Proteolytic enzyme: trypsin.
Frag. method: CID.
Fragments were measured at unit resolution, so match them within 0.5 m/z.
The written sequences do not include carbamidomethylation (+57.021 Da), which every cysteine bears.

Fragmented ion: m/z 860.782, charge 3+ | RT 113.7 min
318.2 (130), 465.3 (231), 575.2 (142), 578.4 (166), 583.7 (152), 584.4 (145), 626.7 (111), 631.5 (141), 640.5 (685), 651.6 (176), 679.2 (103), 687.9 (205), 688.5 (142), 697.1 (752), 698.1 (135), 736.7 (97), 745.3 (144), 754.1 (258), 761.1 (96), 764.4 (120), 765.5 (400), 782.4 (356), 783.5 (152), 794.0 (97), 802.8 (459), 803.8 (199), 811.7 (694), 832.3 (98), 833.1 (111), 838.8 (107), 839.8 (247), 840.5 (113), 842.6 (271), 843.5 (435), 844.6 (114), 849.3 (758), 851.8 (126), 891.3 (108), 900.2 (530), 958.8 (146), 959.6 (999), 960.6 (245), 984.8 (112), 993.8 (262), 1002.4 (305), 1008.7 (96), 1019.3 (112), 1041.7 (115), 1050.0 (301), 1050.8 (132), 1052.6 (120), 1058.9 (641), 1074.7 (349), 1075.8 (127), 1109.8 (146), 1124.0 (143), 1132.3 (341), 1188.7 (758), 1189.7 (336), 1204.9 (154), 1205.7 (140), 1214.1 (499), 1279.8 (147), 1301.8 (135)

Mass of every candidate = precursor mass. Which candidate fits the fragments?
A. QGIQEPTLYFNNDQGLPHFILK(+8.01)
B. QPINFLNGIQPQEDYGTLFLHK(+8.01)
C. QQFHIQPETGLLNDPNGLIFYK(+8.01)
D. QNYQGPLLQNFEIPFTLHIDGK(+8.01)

Select C (QQFHIQPETGLLNDPNGLIFYK(+8.01)). Matching the b and y ions to the spectrum gives 1 for A, 1 for B, 23 for C and 2 for D.

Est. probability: 99%
Fragment matches: {"y2": 318.2, "y3": 465.3, "y4": 578.4, "b10 2+": 583.7, "b11-H2O 2+": 631.5, "b11 2+": 640.5, "y11 2+": 651.6, "b12-H2O 2+": 687.9, "b12 2+": 697.1, "y13 2+": 736.7, "b13 2+": 754.1, "b6-H2O": 764.4, "b6-NH3": 765.5, "b6": 782.4, "b6 isotope": 783.5, "b14 2+": 811.7, "y15-H2O 2+": 842.6, "y16 2+": 900.2, "y8": 959.6, "y8 isotope": 960.6, "b18 2+": 1002.4, "b8": 1008.7, "b19 2+": 1058.9, "y9": 1074.7, "y9 isotope": 1075.8, "b20 2+": 1132.3, "y10": 1188.7, "y10 isotope": 1189.7, "b21-H2O 2+": 1204.9, "b11": 1279.8, "y11": 1301.8}